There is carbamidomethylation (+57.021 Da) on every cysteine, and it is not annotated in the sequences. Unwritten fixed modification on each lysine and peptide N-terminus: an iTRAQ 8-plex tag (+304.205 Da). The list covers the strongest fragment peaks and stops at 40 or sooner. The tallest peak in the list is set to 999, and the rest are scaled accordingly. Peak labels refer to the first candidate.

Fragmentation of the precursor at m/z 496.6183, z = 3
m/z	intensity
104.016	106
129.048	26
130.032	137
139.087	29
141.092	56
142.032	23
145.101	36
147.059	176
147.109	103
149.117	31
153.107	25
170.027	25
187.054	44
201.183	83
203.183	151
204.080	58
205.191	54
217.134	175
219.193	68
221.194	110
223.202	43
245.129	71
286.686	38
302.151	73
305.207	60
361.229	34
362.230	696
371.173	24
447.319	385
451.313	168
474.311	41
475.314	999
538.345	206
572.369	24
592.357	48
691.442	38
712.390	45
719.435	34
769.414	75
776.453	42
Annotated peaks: {"451.313": "y1", "712.390": "y3", "769.414": "y4", "362.230": "b1", "475.314": "b2", "572.369": "b3", "719.435": "b4", "776.453": "b5", "447.319": "a2", "691.442": "a4", "217.134": "internal-PF-CO", "245.129": "internal-PF", "305.207": "tag ion"}
Best candidate: GLPFGCTK (confident, 99%)
Molecular formula: C53[13C]14H110N16[15N]2O17S | Precursor error: -6.5 ppm | Matched intensity: 60% | Cleavages seen: 6 of 7 | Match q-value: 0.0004 | Measured neutral mass: 1486.833 Da

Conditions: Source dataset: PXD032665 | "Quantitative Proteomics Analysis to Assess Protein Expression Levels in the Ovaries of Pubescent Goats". Sample origin: Capra hircus. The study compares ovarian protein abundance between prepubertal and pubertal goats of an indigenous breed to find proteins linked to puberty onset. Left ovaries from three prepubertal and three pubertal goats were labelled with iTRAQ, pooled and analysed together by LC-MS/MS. The sample: strain: Anhui white goat; material: ovary; itraq mix: prepubertal and pubertal ovaries. The protease here was trypsin. The measurements were made on Q Exactive HF.